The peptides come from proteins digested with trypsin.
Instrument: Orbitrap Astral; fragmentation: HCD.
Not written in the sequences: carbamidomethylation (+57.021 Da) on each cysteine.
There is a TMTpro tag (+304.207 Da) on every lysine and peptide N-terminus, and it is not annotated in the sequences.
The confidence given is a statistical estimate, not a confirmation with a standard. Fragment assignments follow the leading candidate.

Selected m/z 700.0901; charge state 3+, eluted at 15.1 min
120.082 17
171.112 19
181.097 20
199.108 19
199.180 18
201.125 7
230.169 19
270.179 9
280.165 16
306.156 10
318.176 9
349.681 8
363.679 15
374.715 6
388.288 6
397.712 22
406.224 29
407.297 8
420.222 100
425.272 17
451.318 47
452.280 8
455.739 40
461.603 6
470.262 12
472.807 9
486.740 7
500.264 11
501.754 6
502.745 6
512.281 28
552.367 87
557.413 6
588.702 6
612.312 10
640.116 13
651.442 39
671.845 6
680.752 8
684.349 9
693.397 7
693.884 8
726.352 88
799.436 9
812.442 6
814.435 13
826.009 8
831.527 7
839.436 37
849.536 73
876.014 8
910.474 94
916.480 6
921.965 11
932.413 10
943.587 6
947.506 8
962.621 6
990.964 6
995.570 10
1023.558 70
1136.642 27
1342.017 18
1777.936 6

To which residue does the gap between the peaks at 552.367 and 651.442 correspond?
The gap equals 99.075 and corresponds to valine (V), which has a residue mass of 99.068.

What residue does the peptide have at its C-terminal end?
Lysine, symbol K.

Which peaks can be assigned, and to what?
- y1, 451.318
- y2, 552.367
- y3, 651.442
- y5, 849.536
- y5(2+), 425.272
- y6, 962.621
- b1, 452.280
- b2, 612.312
- b3, 726.352
- b4, 839.436
- b5, 910.474
- b6, 1023.558
- b7, 1136.642
- y5-H2O, 831.527
- y6-H2O(2+), 472.807
- a6, 995.570
- internal-PT-CO, 171.112
- internal-PT-H2O, 181.097
- internal-PT, 199.108
- immonium F, 120.082

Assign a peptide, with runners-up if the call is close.
FCNLALLLPTVTK
Reliability: 99%
Other candidates: nothing close

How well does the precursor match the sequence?
Theoretical m/z 700.0912; mass error -1.5 ppm.

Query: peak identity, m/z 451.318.
That's y1 at m/z 451.318, in other words the last residue (K), charge 1+.

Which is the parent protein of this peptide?
Regulator of microtubule dynamics protein 2 (RMDN2, Q96LZ7), residues 380 to 392.

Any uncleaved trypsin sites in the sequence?
None.